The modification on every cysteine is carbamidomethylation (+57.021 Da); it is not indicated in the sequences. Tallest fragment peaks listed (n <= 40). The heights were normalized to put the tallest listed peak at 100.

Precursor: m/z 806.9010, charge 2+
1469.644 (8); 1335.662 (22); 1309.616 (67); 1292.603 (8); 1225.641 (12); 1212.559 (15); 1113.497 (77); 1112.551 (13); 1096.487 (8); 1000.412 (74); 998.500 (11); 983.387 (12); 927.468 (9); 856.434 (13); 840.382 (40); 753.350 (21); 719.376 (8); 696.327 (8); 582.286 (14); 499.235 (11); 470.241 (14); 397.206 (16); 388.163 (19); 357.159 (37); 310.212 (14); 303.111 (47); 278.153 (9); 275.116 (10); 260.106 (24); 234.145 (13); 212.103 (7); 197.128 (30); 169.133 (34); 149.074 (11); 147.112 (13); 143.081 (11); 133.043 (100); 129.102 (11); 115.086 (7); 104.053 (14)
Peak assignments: {"M immonium": 104.05, "y1-H2O": 129.10, "y1": 147.11, "b2": 260.11, "y2": 278.15, "b3": 388.16, "y6": 719.38, "y7": 856.43, "y8": 927.47, "y9": 998.50, "y10": 1112.55, "y11": 1225.64}
Candidate: MQQLNAAHQEALMK
Certainty: 99%
PTMs: none; Elemental formula: C67H113N21O21S2; Calculated mass: 1611.7861 Da; Mass error: +0.8 ppm; Cleavages seen: 9 of 13; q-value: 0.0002

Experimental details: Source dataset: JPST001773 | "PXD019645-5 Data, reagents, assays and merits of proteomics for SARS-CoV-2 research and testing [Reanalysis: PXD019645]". Protein digestion was performed with trypsin. MS instrument: Orbitrap Fusion Lumos.